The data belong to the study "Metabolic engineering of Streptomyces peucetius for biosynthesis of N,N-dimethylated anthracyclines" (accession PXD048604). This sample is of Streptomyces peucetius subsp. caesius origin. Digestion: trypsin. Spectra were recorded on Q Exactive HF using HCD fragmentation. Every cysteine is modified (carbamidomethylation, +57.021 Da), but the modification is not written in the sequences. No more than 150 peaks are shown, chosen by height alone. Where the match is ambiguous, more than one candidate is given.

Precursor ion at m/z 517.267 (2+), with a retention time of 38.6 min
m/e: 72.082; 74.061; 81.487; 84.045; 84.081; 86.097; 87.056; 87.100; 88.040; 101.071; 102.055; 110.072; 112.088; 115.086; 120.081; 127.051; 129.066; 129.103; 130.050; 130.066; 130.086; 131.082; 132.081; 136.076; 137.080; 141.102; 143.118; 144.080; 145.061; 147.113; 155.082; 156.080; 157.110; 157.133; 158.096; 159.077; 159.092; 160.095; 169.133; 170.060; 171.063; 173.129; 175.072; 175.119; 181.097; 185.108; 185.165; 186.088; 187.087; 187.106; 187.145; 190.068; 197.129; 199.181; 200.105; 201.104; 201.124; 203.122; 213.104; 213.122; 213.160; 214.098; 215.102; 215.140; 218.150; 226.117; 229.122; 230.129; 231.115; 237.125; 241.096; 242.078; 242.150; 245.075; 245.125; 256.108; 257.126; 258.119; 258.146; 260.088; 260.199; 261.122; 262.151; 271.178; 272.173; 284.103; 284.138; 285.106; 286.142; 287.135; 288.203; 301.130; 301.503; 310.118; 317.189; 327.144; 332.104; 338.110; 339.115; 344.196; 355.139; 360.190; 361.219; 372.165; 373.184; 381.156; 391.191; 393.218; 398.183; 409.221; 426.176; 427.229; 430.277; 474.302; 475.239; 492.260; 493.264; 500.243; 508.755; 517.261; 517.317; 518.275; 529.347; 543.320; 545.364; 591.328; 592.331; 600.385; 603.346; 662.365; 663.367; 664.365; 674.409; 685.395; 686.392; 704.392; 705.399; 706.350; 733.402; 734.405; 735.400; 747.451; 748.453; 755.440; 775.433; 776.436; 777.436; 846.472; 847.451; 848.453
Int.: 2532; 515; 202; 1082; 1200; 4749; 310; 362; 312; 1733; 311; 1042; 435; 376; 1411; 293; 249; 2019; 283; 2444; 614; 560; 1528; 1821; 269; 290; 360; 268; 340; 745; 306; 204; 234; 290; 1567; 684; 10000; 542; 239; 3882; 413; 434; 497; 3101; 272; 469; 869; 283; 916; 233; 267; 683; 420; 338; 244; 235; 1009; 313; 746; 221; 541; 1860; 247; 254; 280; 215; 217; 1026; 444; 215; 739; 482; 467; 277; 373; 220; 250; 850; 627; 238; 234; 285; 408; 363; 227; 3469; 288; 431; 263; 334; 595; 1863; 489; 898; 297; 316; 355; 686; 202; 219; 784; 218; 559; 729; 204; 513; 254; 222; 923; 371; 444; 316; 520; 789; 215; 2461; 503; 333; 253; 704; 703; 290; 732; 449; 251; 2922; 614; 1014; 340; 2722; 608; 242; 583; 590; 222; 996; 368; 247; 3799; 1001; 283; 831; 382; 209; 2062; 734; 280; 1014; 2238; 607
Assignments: immonium V 72.082; immonium N 87.056; immonium R-NH3 112.088; y1-H2O 157.110; immonium W 159.092; immonium W isotope 160.095; y1 175.119; int. AAV 242.150; y2-NH3 245.125; int. NAA 257.126; y2 262.151; b2-NH3 284.103; b2-NH3 isotope 285.106; b2 301.130; y3-NH3 344.196; b3-NH3 355.139; y3 361.219; b3 372.165; b4-NH3 426.176; y4 492.260; y4 isotope 493.264; precursor-NH3 2+ 508.755; y5 591.328; y5 isotope 592.331; y6 662.365; y6 isotope 663.367; y6 2nd isotope 664.365; y7 733.402; y7 isotope 734.405; y8 847.451; y8 isotope 848.453
Assignment: WNAAVMVSR
Reliability: almost certain
Formula: C45H72N14O12S | Calculated mass: 1032.5175 Da | Share of listed intensity explained: 38% | Bond coverage: 8 of 8 | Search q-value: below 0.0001 | Species: Streptomyces peucetius | Stretches of unproven order: none